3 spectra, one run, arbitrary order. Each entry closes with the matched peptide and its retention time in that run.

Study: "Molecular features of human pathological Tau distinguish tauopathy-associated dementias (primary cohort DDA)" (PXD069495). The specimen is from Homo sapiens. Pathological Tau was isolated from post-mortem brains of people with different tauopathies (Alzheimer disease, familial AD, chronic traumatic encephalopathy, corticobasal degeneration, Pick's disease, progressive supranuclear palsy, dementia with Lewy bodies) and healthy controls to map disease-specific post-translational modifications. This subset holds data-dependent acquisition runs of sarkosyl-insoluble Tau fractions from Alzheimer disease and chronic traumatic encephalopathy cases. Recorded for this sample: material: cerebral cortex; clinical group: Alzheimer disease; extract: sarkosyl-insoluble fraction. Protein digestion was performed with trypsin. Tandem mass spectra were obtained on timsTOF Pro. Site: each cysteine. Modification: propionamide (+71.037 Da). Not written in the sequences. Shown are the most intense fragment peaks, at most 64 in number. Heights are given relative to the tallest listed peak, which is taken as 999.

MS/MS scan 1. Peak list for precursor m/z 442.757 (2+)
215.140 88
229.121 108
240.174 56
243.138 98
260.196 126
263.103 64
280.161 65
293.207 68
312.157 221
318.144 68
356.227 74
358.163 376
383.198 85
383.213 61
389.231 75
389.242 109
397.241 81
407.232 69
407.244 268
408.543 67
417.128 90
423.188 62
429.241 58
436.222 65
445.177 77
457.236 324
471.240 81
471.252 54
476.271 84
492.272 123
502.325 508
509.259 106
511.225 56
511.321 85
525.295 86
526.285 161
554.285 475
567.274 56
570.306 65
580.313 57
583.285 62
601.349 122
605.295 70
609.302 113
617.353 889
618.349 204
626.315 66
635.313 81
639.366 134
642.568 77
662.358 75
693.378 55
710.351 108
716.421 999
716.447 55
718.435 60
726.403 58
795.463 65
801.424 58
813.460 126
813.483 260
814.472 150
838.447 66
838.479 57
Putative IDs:
- APVDLELK	high
Matched peaks: a3+ 240.174; y2+ 260.196; internal-PVD 312.157; internal-DLE 358.163; b4+ 383.198; y3+ 389.242; y7++ 407.244; y4+ 502.325; internal-PVDLE 554.285; y5+ 617.353; y6+ 716.421; y7-H2O+ 795.463; y7+ 813.483
tR = 67.9 min

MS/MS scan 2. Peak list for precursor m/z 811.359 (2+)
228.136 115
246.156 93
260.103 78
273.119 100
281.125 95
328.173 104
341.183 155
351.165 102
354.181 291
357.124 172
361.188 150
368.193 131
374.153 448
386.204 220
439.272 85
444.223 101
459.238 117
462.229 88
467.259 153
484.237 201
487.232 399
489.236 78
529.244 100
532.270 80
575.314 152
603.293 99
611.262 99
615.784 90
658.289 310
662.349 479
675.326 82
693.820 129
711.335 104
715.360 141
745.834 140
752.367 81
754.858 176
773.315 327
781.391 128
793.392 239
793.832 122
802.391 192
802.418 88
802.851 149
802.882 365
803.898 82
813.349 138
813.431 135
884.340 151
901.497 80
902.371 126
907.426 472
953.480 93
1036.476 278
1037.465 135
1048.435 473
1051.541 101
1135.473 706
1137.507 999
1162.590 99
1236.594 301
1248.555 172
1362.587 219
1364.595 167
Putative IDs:
- MQNLSFQDCYSSK	high
Matched peaks: b2+ 260.103; b3-NH3+ 357.124; b3+ 374.153; a4+ 459.238; y4+ 484.237; b4+ 487.232; y10-H2O++ 615.784; y5+ 658.289; y12++ 745.834; y6+ 773.315; p-NH3++ 802.851; y7-NH3+ 884.340; y8+ 1048.435; y9+ 1135.473; y10+ 1248.555; y11+ 1362.587
tR = 46.7 min

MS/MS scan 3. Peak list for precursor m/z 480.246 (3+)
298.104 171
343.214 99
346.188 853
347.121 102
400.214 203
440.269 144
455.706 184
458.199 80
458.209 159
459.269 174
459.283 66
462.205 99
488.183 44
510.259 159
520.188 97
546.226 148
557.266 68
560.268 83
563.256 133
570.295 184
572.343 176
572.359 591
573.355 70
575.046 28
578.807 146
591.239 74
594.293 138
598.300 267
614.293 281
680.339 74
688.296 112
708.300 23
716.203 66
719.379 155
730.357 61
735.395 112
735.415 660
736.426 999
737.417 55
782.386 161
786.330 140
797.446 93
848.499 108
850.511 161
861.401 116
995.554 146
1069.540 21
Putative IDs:
- DEAQFIYILGNR	high
Matched peaks: b3-H2O+ 298.104; y3+ 346.188; y4+ 459.269; y5+ 572.359; b5+ 591.239; y6+ 735.415; y7+ 848.499; y8+ 995.554
tR = 80.4 min